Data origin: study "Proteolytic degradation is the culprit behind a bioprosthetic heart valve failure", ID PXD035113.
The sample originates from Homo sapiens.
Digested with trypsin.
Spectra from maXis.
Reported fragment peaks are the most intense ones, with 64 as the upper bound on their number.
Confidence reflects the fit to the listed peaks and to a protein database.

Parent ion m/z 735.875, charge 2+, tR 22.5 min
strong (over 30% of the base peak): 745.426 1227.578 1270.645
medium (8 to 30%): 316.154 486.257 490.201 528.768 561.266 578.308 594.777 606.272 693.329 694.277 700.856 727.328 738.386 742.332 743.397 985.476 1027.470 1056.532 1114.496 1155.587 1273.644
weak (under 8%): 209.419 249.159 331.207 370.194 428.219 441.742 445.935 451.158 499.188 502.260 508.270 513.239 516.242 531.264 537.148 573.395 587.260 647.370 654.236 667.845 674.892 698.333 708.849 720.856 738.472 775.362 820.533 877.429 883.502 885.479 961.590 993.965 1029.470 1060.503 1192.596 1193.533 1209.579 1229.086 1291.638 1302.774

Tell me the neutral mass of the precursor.
Taking the proton mass 1.00728 off the m/z and then multiplying by 2 gives 1469.735 Da.

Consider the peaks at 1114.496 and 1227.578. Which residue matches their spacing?
The gap equals 113.082 and corresponds to leucine or isoleucine (L/I), which has a residue mass of 113.084.

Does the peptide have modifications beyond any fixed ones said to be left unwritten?
No reportable modification.

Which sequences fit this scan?
  SIDVACHPGYALPK (confidence 0.99)

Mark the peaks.
316.154 (b3) | 441.742 (y8++) | 486.257 (b5) | 513.239 (b10-H2O++) | 528.768 (y10++) | 578.308 (y11++) | 745.426 (y7) | 985.476 (y9) | 1056.532 (y10) | 1114.496 (b11) | 1155.587 (y11) | 1209.579 (b12-H2O) | 1227.578 (b12) | 1270.645 (y12)

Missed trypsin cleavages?
No, none.

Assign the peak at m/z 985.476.
The m/z 985.476 peak is y9, meaning the last 9 residues (CHPGYALPK), charge 1+.

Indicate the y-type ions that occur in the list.
y7, y8, y9, y10, y11 and y12.